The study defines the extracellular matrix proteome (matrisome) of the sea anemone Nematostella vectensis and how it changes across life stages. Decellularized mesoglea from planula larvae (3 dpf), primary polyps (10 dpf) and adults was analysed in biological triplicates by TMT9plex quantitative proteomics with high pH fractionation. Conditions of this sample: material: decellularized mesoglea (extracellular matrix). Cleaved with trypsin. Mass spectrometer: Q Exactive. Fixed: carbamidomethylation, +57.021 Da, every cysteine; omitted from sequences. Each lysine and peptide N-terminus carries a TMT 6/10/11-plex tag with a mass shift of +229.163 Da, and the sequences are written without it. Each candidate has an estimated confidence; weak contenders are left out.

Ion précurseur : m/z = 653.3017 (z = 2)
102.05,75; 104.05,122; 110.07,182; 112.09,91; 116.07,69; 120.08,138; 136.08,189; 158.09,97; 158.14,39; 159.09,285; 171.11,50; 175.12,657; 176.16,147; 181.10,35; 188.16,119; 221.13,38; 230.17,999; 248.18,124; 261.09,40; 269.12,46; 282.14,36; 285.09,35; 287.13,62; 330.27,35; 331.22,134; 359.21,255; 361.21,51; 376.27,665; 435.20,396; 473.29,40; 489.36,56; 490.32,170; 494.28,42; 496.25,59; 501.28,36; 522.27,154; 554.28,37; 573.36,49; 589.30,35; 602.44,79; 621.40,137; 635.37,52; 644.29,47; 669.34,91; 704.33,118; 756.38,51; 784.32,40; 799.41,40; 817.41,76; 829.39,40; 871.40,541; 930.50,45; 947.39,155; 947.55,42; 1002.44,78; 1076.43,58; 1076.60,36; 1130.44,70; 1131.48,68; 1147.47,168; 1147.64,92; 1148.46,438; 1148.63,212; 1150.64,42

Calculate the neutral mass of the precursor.
Subtract 1.00728 from the m/z and multiply the result by 2: 1304.589 Da.

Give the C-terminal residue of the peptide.
R = arginine.

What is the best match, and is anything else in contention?
EYFSDMER
Probability correct: 99%

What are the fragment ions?
y1 (175.12); y3 (435.20); y6 (784.32); y7 (947.39); b1 (359.21); b2 (522.27); b3 (669.34); b4 (756.38); b5 (871.40); b6 (1002.44); b7 (1131.48); y1-NH3 (158.09); y2-NH3 (287.13); a1 (331.22); a2 (494.28); p-H2O 2+ (644.29); Imm-E (102.05); Imm-M (104.05); Imm-R-NH3 (112.09); Imm-F (120.08); Imm-Y (136.08); tag ion (230.17)

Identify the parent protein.
DNA topoisomerase (ATP-hydrolyzing) (NEMVEDRAFT_v1g144180, A7T3B9), residues 32 to 39.